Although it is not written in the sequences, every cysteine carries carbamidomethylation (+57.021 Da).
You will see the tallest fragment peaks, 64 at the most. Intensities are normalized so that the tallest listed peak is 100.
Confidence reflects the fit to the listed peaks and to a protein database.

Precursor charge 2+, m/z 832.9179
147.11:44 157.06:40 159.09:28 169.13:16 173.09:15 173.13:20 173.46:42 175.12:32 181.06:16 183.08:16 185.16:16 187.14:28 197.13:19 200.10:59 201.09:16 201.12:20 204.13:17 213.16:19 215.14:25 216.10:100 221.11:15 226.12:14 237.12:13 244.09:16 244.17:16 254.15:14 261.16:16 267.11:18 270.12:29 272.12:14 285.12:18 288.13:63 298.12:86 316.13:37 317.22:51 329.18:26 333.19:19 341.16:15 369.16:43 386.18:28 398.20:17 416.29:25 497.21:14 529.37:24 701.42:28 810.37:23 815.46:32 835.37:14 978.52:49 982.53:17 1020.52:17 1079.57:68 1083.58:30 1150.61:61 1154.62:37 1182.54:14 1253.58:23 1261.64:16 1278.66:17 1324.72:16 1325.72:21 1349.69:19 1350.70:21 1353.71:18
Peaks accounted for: 147.11 [y1] | 317.22 [y3] | 416.29 [y4] | 529.37 [y5] | 701.42 [y7] | 815.46 [y8] | 978.52 [y9] | 1079.57 [y10] | 1150.61 [y11] | 1278.66 [y12] | 1349.69 [y13] | 316.13 [b2] | 1261.64 [y12-NH3] | 298.12 [b2-H2O] | 369.16 [b3-H2O] | 497.21 [b4-H2O] | 288.13 [a2] | 173.09 [int(AT)] | 185.16 [int(LV-CO)] | 200.10 [int(AQ)] | 213.16 [int(LV)] | 386.18 [int(WAQ)] | 159.09 [imm(W)] | 1350.70 [y13 13C]
Proposed peptides:
  EWAQATYNGDLVGIK, 99%
Modifications: none | Elemental formula: C75H113N19O24 | Precursor mass error: +0.4 ppm | Matched intensity: 49% | Backbone bonds with an ion: 11 of 14 | Observed mass: 1663.821 Da | Order not shown by the fragments: E1-W2, G9-D10, G13-I14

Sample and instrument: Digested with trypsin. Fragmentation was carried out by HCD, with Orbitrap Fusion as the instrument.